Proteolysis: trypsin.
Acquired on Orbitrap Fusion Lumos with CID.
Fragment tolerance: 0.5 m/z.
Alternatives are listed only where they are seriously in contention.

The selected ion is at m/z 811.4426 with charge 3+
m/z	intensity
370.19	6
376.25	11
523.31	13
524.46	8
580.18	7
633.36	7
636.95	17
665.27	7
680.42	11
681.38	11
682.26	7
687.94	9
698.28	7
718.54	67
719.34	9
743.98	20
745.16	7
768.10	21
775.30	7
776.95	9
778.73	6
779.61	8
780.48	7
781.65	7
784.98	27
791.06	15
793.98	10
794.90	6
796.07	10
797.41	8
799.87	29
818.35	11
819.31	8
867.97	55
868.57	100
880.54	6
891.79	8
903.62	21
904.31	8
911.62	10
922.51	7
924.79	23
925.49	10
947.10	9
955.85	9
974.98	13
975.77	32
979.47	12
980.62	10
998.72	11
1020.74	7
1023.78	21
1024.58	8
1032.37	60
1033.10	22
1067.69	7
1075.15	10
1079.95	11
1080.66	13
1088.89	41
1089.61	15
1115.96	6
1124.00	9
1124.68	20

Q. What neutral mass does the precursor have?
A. 2431.306 Da [(m/z − 1.00728) × 3].

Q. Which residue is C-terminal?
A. Lysine [K].

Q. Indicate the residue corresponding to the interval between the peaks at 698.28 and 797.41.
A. Measured gap 99.13 versus residue mass 99.07: a match to valine (V).

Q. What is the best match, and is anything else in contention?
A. NAALNTIVTVYNVHGDQVFK[TMT6plex]
Estimated confidence: 99%

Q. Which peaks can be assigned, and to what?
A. {"718.54": "y10++", "1032.37": "y16++", "867.97": "y13++", "1088.89": "y17++", "924.79": "y14++", "768.10": "y11++", "636.95": "y9++", "974.98": "y15++", "523.31": "y2", "818.35": "y12++", "376.25": "y1", "681.38": "b7-NH3", "680.42": "b7-H2O", "955.85": "b18++", "1124.00": "y18++", "797.41": "b8", "922.51": "y6", "698.28": "b7", "370.19": "b4", "880.54": "b9-H2O"}

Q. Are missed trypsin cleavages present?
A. Missed cleavages: none.

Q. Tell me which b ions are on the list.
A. b4, b7, b8 and b18.

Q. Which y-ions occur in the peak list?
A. y1, y2, y6, y9, y10, y11, y12, y13, y14, y15, y16, y17 and y18.

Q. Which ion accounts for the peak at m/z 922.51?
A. You are looking at y6 at m/z 922.51, which corresponds to the last 6 residues (GDQVFK), charge 1+.